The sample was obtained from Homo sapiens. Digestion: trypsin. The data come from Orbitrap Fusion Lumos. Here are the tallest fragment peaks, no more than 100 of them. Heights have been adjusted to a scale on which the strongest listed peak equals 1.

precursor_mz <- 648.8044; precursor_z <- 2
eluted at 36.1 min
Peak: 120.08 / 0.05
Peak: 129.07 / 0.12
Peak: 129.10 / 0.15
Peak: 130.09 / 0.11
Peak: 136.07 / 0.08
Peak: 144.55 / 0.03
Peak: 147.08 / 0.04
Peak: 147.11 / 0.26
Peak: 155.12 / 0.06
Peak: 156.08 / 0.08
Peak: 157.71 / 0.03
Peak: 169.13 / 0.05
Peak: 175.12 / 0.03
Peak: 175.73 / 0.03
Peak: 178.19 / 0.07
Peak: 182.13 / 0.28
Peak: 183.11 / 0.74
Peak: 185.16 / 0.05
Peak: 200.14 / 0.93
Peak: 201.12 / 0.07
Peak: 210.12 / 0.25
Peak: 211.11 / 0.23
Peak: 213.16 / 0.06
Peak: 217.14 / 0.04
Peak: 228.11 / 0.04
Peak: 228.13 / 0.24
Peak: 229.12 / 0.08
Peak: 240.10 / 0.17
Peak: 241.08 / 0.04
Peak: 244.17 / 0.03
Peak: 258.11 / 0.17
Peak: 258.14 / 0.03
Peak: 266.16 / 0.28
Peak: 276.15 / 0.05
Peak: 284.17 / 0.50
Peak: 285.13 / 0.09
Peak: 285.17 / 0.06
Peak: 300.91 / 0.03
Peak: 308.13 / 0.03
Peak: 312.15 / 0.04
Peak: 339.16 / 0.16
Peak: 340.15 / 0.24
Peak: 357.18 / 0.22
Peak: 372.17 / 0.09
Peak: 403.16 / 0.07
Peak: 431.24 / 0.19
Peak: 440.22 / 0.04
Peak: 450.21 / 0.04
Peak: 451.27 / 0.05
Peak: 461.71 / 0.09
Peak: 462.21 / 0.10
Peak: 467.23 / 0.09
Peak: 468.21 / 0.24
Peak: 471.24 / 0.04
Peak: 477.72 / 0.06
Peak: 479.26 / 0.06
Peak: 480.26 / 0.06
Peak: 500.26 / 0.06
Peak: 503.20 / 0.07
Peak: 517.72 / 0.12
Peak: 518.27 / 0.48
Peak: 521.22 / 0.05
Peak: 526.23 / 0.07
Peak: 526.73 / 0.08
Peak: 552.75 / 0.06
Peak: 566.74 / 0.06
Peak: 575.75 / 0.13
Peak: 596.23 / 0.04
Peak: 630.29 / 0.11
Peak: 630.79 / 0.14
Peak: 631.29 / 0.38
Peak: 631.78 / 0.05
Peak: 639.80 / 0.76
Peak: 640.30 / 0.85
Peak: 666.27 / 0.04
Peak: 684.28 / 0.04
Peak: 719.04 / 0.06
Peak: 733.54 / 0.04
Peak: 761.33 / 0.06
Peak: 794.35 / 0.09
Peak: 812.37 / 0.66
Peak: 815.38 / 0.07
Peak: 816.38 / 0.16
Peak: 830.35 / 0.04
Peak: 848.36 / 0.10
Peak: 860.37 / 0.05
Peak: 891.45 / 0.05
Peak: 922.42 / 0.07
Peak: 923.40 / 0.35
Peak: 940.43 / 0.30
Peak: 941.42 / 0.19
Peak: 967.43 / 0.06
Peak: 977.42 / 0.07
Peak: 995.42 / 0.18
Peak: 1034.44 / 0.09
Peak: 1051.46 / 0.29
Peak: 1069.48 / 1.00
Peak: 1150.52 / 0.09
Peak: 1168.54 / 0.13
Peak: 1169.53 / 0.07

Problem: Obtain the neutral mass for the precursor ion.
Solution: It is 1295.594 Da, since (m/z − 1.00728) × 2 gives that value.

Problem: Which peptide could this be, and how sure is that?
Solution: QVEQYMSFHK - near certain

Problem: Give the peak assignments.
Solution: Imm-F 120.08, y1-18 129.10, y1-17 130.09, Imm-Y 136.07, y1 147.11, a2 200.14, int VE-28 201.12, b2-18 210.12, b2-17 211.11, b2 228.13, int VE 229.12, int EQ-18 240.10, int EQ 258.11, y2-18 266.16, y2 284.17, int FH 285.13, b3-18 339.16, b3-17 340.15, b3 357.18, int SFH 372.17, y3 431.24, y7-18(2+) 461.71, y7-17(2+) 462.21, b4-18 467.23, b4-17 468.21, y4-18 500.26, int MSFH 503.20, y4 518.27, y8-18(2+) 526.23, y8-17(2+) 526.73, b9-18(2+) 566.74, b9(2+) 575.75, b5-18 630.29, prec-18(2+) 639.80, prec-17(2+) 640.30, b6-18 761.33, y6 812.37, b7-18 848.36, y7-18 922.42, y7-17 923.40, y7 940.43, b8-18 995.42, y8-18 1051.46, y8 1069.48, y9 1168.54

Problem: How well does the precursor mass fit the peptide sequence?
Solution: Against the calculated m/z of 648.8057, the error is -2.0 ppm.

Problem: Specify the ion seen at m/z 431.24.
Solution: m/z 431.24 is due to y3, that is, the last 3 residues (FHK), charge 1+.

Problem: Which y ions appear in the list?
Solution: y1, y2, y3, y4, y6, y7, y8 and y9.